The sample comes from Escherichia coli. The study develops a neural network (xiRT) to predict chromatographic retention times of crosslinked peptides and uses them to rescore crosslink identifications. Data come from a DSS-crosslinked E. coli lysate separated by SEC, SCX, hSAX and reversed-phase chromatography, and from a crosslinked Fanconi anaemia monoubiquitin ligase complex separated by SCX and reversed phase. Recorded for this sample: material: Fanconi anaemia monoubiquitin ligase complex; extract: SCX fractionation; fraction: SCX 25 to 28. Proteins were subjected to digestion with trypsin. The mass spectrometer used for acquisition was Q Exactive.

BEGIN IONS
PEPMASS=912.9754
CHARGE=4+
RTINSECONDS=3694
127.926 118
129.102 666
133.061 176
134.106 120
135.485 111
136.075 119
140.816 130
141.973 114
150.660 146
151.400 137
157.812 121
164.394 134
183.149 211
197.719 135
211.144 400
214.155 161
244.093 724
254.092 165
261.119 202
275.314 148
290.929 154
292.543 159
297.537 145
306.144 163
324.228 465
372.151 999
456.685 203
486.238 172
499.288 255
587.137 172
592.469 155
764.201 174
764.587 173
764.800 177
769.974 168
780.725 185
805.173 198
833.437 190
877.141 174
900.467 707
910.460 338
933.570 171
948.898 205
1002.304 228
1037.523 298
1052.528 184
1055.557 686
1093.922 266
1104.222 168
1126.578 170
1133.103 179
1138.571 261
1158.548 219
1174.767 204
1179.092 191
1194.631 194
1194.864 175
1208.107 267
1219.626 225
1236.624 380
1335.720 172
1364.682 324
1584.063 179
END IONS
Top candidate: DQQIPLLISGGIGHSTTFLYSAIAQHPHYNTIR
ID confidence: probable, 90%
Theoretical neutral mass: 3647.8849 Da
Intensity explained: 32%
Bonds covered: 8 of 32
Protein: Protein YdcF (ydcF, P34209)
Position in protein: 60-92
Taxon: Escherichia coli
Observed mass: 3647.872 Da
Stretches of unproven order: D1-Q2, P5-I8, S9-G13, H14-I23, A24-Q25, P27-R33
Marked peaks: 900.467 [y7], 1037.523 [y8], 1236.624 [y10], 1179.092 [y20²⁺], 1364.682 [y25²⁺], 1055.557 [y29³⁺], 244.093 [b2], 372.151 [b3], 324.228 [internal IPL], 136.075 [imm. Y]